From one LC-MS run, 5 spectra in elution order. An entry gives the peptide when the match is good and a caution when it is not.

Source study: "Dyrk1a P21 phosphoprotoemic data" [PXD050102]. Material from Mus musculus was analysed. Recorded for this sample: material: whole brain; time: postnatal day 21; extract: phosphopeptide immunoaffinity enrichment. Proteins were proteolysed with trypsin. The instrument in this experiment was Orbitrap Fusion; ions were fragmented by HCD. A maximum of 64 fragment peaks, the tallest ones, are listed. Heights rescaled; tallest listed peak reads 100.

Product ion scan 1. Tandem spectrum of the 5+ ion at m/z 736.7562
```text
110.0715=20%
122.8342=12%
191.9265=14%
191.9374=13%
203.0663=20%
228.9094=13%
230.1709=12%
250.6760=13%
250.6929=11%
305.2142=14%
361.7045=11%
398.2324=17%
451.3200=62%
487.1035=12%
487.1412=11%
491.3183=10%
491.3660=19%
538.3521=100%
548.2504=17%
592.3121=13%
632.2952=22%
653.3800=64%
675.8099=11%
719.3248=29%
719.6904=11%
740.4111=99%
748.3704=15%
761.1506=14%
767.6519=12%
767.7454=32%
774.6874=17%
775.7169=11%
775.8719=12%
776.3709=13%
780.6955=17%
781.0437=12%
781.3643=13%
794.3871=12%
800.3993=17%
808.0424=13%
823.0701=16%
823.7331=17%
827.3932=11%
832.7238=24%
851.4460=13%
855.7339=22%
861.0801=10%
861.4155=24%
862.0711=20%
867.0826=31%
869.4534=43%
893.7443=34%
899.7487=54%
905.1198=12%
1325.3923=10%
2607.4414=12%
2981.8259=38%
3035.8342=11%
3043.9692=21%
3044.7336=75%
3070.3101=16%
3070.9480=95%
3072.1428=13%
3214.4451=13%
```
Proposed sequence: [TMTpro]-RQHS[Phospho]SDSVSSINSATSHSSVGSN[Deamidated]IESDSK[TMTpro]
Confidence: about even, 45%
Other contenders: [TMTpro]-RQHS[Phospho]SDSVSSINSATSHSSVGSNIESDSK[TMTpro] isolated at M+1 - less likely, 35%; [TMTpro]-RQHS[Phospho]SDSVSSIN[Deamidated]SATSHSSVGSNIESDSK[TMTpro] - less likely, 5%
Annotated peaks under the best match:
```text
110.0715=20% immonium H
122.8342=12% unknown
191.9265=14% unknown
191.9374=13% unknown
203.0663=20% SD internal
228.9094=13% unknown
230.1709=12% unknown
250.6760=13% unknown
250.6929=11% unknown
305.2142=14% cleaved tag
361.7045=11% y4-H2O++
398.2324=17% b4-H3PO4++
451.3200=62% y1
487.1035=12% unknown
487.1412=11% unknown
491.3183=10% unknown
491.3660=19% unknown
538.3521=100% y2
548.2504=17% b6++
592.3121=13% b8-H3PO4++
632.2952=22% b8-H2O++
653.3800=64% y3
675.8099=11% b9-H2O++
719.3248=29% b10-H2O++
719.6904=11% unknown
740.4111=99% y4
748.3704=15% unknown
761.1506=14% unknown
767.6519=12% unknown
767.7454=32% unknown
774.6874=17% unknown
775.7169=11% unknown
775.8719=12% b11-H2O++
776.3709=13% b11-H2O++ iso1
780.6955=17% b19+++
781.0437=12% unknown
781.3643=13% unknown
794.3871=12% unknown
800.3993=17% unknown
808.0424=13% unknown
823.0701=16% unknown
823.7331=17% unknown
827.3932=11% unknown
832.7238=24% b21+++
851.4460=13% y5-H2O
855.7339=22% unknown
861.0801=10% unknown
861.4155=24% y14-NH3++
862.0711=20% unknown
867.0826=31% unknown
869.4534=43% y5
893.7443=34% unknown
899.7487=54% unknown
905.1198=12% unknown
1325.3923=10% unknown
2607.4414=12% unknown
2981.8259=38% unknown
3035.8342=11% unknown
3043.9692=21% unknown
3044.7336=75% unknown
3070.3101=16% unknown
3070.9480=95% unknown
3072.1428=13% unknown
3214.4451=13% unknown
```

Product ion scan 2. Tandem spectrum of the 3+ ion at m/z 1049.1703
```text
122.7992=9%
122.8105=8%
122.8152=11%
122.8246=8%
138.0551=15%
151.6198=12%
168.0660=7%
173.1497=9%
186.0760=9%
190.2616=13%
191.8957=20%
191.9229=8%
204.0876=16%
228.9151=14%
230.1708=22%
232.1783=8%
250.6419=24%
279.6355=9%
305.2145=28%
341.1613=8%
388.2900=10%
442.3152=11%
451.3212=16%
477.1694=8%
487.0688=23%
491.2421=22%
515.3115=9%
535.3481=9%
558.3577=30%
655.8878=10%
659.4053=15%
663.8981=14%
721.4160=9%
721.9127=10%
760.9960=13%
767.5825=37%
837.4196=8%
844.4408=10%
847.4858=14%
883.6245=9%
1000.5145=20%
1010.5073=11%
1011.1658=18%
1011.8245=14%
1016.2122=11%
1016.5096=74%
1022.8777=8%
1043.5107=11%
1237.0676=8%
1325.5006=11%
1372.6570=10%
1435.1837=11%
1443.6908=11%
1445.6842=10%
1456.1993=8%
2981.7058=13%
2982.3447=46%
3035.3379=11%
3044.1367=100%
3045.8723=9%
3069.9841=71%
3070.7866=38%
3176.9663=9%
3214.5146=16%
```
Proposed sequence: [TMTpro]-PGVTSTS[Phospho]DSEDEDDQEGEK[TMTpro]K[TMTpro]
Confidence: about even, 60%
Other contenders: [TMTpro]-PGVTSTSDS[Phospho]EDEDDQEGEK[TMTpro]K[TMTpro] - less likely, 25%
Annotated peaks under the best match:
```text
122.7992=9% unknown
122.8105=8% unknown
122.8152=11% unknown
122.8246=8% unknown
138.0551=15% unknown
151.6198=12% unknown
168.0660=7% unknown
173.1497=9% unknown
186.0760=9% unknown
190.2616=13% unknown
191.8957=20% unknown
191.9229=8% unknown
204.0876=16% unknown
228.9151=14% unknown
230.1708=22% unknown
232.1783=8% unknown
250.6419=24% unknown
279.6355=9% unknown
305.2145=28% cleaved tag
341.1613=8% unknown
388.2900=10% unknown
442.3152=11% y2++
451.3212=16% y1
477.1694=8% unknown
487.0688=23% unknown
491.2421=22% unknown
515.3115=9% unknown
535.3481=9% y4++
558.3577=30% b3
655.8878=10% unknown
659.4053=15% b4
663.8981=14% y6++
721.4160=9% y7++
721.9127=10% y7++ iso1
760.9960=13% unknown
767.5825=37% unknown
837.4196=8% unknown
844.4408=10% unknown
847.4858=14% b6
883.6245=9% y2
1000.5145=20% unknown
1010.5073=11% unknown
1011.1658=18% unknown
1011.8245=14% unknown
1016.2122=11% unknown
1016.5096=74% precursor-H3PO4+++
1022.8777=8% unknown
1043.5107=11% unknown
1237.0676=8% unknown
1325.5006=11% unknown
1372.6570=10% unknown
1435.1837=11% unknown
1443.6908=11% unknown
1445.6842=10% unknown
1456.1993=8% unknown
2981.7058=13% unknown
2982.3447=46% unknown
3035.3379=11% unknown
3044.1367=100% unknown
3045.8723=9% unknown
3069.9841=71% unknown
3070.7866=38% unknown
3176.9663=9% unknown
3214.5146=16% unknown
```

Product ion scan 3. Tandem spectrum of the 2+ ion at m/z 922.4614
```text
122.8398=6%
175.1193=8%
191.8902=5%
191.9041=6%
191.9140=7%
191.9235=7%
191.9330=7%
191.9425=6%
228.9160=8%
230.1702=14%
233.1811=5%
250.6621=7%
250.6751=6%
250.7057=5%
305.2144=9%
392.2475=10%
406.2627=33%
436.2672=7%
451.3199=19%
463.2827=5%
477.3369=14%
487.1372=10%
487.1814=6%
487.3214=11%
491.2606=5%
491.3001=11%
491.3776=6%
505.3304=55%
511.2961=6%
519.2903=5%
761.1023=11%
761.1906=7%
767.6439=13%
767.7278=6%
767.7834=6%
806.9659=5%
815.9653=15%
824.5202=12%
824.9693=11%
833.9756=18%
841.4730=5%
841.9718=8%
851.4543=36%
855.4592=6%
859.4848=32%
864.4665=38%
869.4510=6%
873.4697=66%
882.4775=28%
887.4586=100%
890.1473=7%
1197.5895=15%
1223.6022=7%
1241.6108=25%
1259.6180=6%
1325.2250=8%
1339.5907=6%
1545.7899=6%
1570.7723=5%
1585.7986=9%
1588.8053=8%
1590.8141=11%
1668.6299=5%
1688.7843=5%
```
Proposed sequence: [TMTpro]-TVPSTS[Phospho]PPSSSGLSR
Confidence: more likely than not, 65%
Other contenders: [TMTpro]-TVPST[Phospho]SPPSSSGLSR - less likely, 5%; [TMTpro]-TVPS[Phospho]TSPPSSSGLSR - less likely, 5%
Annotated peaks under the best match:
```text
122.8398=6% unknown
175.1193=8% y1
191.8902=5% unknown
191.9041=6% unknown
191.9140=7% unknown
191.9235=7% unknown
191.9330=7% unknown
191.9425=6% unknown
228.9160=8% unknown
230.1702=14% unknown
233.1811=5% unknown
250.6621=7% unknown
250.6751=6% unknown
250.7057=5% unknown
305.2144=9% cleaved tag
392.2475=10% unknown
406.2627=33% b1
436.2672=7% unknown
451.3199=19% unknown
463.2827=5% unknown
477.3369=14% a2
487.1372=10% unknown
487.1814=6% unknown
487.3214=11% b2-H2O
491.2606=5% unknown
491.3001=11% unknown
491.3776=6% unknown
505.3304=55% b2
511.2961=6% unknown
519.2903=5% y5
761.1023=11% unknown
761.1906=7% unknown
767.6439=13% unknown
767.7278=6% unknown
767.7834=6% unknown
806.9659=5% unknown
815.9653=15% unknown
824.5202=12% unknown
824.9693=11% unknown
833.9756=18% unknown
841.4730=5% unknown
841.9718=8% unknown
851.4543=36% unknown
855.4592=6% unknown
859.4848=32% b6-H3PO4
864.4665=38% unknown
869.4510=6% y9-H2O
873.4697=66% precursor-H3PO4++
882.4775=28% unknown
887.4586=100% y9
890.1473=7% unknown
1197.5895=15% unknown
1223.6022=7% unknown
1241.6108=25% y13-H3PO4
1259.6180=6% unknown
1325.2250=8% unknown
1339.5907=6% y13
1545.7899=6% unknown
1570.7723=5% unknown
1585.7986=9% unknown
1588.8053=8% unknown
1590.8141=11% unknown
1668.6299=5% unknown
1688.7843=5% unknown
```

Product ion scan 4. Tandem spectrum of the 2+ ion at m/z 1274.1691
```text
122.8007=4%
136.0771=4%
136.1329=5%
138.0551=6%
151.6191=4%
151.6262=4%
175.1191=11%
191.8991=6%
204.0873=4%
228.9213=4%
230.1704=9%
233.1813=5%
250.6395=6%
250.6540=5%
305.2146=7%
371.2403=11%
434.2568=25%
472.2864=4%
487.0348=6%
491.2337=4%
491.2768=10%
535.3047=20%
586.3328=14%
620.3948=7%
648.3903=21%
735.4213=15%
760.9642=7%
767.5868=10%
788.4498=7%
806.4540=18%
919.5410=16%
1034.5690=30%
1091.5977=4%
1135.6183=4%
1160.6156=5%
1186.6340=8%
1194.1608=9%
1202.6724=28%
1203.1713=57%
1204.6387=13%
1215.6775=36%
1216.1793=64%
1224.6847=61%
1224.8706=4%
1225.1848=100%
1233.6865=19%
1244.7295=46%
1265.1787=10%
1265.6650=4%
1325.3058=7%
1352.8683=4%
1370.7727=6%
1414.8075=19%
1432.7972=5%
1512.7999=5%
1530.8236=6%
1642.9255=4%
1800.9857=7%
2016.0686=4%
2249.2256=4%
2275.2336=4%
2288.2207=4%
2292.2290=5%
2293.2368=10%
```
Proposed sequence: [TMTpro]-ETISAIDTS[Phospho]PK[TMTpro]ENTPVR isolated at M+1
Confidence: almost certain, 99%
Other contenders: n/a
Explained intensity: 52% | Bond coverage: 13 of 16 | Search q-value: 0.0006
Annotated peaks:
```text
122.8007=4% unknown
136.0771=4% unknown
136.1329=5% unknown
138.0551=6% unknown
151.6191=4% unknown
151.6262=4% unknown
175.1191=11% y1
191.8991=6% unknown
204.0873=4% unknown
228.9213=4% unknown
230.1704=9% unknown
233.1813=5% unknown
250.6395=6% unknown
250.6540=5% unknown
305.2146=7% cleaved tag
371.2403=11% y3
434.2568=25% b1
472.2864=4% y4
487.0348=6% unknown
491.2337=4% unknown
491.2768=10% unknown
535.3047=20% b2
586.3328=14% y5
620.3948=7% a3
648.3903=21% b3
735.4213=15% b4
760.9642=7% unknown
767.5868=10% unknown
788.4498=7% b5-H2O
806.4540=18% b5
919.5410=16% b6
1034.5690=30% b7
1091.5977=4% unknown
1135.6183=4% b8
1160.6156=5% unknown
1186.6340=8% unknown
1194.1608=9% unknown
1202.6724=28% unknown
1203.1713=57% unknown
1204.6387=13% b9-H3PO4
1215.6775=36% unknown
1216.1793=64% unknown
1224.6847=61% precursor-H3PO4++
1224.8706=4% unknown
1225.1848=100% precursor-H3PO4++ iso1
1233.6865=19% unknown
1244.7295=46% y8
1265.1787=10% unknown
1265.6650=4% unknown
1325.3058=7% unknown
1352.8683=4% unknown
1370.7727=6% unknown
1414.8075=19% y10-H3PO4
1432.7972=5% unknown
1512.7999=5% unknown
1530.8236=6% unknown
1642.9255=4% unknown
1800.9857=7% y14-H3PO4
2016.0686=4% unknown
2249.2256=4% unknown
2275.2336=4% unknown
2288.2207=4% unknown
2292.2290=5% unknown
2293.2368=10% unknown
```

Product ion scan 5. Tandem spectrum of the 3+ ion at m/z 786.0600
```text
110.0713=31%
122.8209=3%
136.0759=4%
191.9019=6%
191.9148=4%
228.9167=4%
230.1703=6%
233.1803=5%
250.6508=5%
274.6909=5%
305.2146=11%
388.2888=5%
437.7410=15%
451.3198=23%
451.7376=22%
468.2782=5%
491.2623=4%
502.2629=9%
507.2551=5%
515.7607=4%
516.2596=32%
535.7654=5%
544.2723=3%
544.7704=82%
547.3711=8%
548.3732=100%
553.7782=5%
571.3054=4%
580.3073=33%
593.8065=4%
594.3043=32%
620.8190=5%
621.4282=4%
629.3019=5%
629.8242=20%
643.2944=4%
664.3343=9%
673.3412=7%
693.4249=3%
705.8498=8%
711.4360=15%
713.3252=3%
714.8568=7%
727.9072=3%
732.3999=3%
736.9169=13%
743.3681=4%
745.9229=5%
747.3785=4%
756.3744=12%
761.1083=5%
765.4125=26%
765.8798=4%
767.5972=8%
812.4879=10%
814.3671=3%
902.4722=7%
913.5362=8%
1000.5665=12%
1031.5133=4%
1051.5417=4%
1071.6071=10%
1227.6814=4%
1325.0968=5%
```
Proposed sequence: [TMTpro]-YLS[Phospho]DHEGVASTTYPK[TMTpro]
Confidence: almost certain, 99%
Other contenders: n/a
Explained intensity: 66% | Bond coverage: 9 of 14 | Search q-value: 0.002
Annotated peaks:
```text
110.0713=31% immonium H
122.8209=3% unknown
136.0759=4% immonium Y
191.9019=6% unknown
191.9148=4% unknown
228.9167=4% unknown
230.1703=6% unknown
233.1803=5% unknown
250.6508=5% unknown
274.6909=5% y2++
305.2146=11% cleaved tag
388.2888=5% unknown
437.7410=15% unknown
451.3198=23% y1
451.7376=22% b5-H3PO4++
468.2782=5% b1
491.2623=4% unknown
502.2629=9% unknown
507.2551=5% unknown
515.7607=4% unknown
516.2596=32% b6-H3PO4++
535.7654=5% unknown
544.2723=3% unknown
544.7704=82% b7-H3PO4++
547.3711=8% unknown
548.3732=100% y2
553.7782=5% unknown
571.3054=4% unknown
580.3073=33% unknown
593.8065=4% unknown
594.3043=32% b8-H3PO4++
620.8190=5% unknown
621.4282=4% unknown
629.3019=5% unknown
629.8242=20% b9-H3PO4++
643.2944=4% b8++
664.3343=9% unknown
673.3412=7% b10-H3PO4++
693.4249=3% y3-H2O
705.8498=8% unknown
711.4360=15% y3
713.3252=3% b10-H2O++
714.8568=7% unknown
727.9072=3% unknown
732.3999=3% unknown
736.9169=13% unknown
743.3681=4% unknown
745.9229=5% unknown
747.3785=4% unknown
756.3744=12% unknown
761.1083=5% unknown
765.4125=26% b4-H3PO4
765.8798=4% unknown
767.5972=8% unknown
812.4879=10% y4
814.3671=3% b12-H2O++
902.4722=7% b5-H3PO4
913.5362=8% y5
1000.5665=12% y6
1031.5133=4% b6-H3PO4
1051.5417=4% unknown
1071.6071=10% y7
1227.6814=4% y9
1325.0968=5% unknown
```